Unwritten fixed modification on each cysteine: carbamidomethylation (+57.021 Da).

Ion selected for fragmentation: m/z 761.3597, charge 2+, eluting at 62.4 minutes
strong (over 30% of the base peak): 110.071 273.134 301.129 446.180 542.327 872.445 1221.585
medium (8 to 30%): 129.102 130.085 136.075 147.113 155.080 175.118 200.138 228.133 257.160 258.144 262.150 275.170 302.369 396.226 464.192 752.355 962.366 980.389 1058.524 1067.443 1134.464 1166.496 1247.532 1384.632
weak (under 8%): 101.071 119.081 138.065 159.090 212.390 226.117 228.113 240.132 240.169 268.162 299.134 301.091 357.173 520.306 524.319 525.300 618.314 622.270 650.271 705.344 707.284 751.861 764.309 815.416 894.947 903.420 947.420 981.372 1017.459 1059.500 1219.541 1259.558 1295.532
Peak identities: 101.071 [imm(Q)], 110.071 [imm(H)], 129.102 [y1-H2O], 130.085 [y1-NH3], 136.075 [imm(Y)], 147.113 [y1], 155.080 [internal PG], 159.090 [imm(W)], 257.160 [y2-H2O], 258.144 [y2-NH3], 268.162 [internal PGI], 273.134 [a2], 275.170 [y2], 301.129 [b2], 396.226 [internal PGIQ], 446.180 [b3-H2O], 464.192 [b3], 525.300 [y5-NH3], 542.327 [y5], 622.270 [a4], 650.271 [b4], 707.284 [b5], 752.355 [prec-H2O++], 764.309 [b6], 815.416 [y8], 872.445 [y9], 962.366 [b8-H2O], 980.389 [b8], 1058.524 [y10], 1134.464 [b10], 1219.541 [a11], 1221.585 [y11], 1247.532 [b11], 1384.632 [y12]
Best match: HYYWGGSEPGIQK (prob. 99%)
Formula: C71H96N18O20
Monoisotopic mass: 1520.7048 Da
Matched intensity: 80%
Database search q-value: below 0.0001
Observed mass: 1520.705 Da

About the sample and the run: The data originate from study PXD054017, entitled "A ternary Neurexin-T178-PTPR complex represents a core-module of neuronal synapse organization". Organisms in this study: Mus musculus and Rattus norvegicus. Experimental condition: material: brain membrane fraction; treatment: none (input membranes); method: Q Exactive HF-X, HCD top25. Digestion enzyme: trypsin. Precursors were fragmented using HCD.